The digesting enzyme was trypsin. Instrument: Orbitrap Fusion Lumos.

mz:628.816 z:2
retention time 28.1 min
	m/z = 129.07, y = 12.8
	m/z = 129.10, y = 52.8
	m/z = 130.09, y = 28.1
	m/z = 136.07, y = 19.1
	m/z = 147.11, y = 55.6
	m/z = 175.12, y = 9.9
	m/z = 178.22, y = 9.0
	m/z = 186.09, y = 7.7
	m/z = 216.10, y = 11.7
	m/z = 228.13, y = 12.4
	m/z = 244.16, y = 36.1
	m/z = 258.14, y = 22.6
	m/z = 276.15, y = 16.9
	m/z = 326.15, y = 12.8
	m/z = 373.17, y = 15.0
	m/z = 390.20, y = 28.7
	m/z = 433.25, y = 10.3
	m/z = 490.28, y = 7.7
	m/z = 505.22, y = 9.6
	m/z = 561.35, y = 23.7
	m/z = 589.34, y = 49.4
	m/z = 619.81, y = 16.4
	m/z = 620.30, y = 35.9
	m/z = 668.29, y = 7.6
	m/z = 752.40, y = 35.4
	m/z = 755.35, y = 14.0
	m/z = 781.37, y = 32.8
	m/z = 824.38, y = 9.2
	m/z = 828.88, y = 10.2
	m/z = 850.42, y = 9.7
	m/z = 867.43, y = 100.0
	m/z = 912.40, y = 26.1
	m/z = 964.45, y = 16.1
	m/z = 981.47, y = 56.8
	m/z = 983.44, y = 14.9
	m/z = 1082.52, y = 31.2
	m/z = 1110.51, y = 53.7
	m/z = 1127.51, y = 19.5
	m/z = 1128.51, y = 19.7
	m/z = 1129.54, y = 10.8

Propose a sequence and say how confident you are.
RLYGVYDNEK [0.99]

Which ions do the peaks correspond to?
129.10 = y1-H2O | 130.09 = y1-NH3 | 136.07 = immonium Y | 147.11 = y1 | 258.14 = y2-H2O | 276.15 = y2 | 373.17 = y3-NH3 | 390.20 = y3 | 433.25 = b3 | 490.28 = b4 | 505.22 = y4 | 561.35 = a5 | 589.34 = b5 | 619.81 = prec-H2O 2+ | 620.30 = prec-NH3 2+ | 668.29 = y5 | 752.40 = b6 | 824.38 = y7 | 867.43 = b7 | 964.45 = b8-NH3 | 981.47 = b8 | 1082.52 = y9-H2O | 1110.51 = b9

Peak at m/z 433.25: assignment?
The peak at m/z 433.25 belongs to b3, i.e. the first 3 residues (RLY), charge 1+.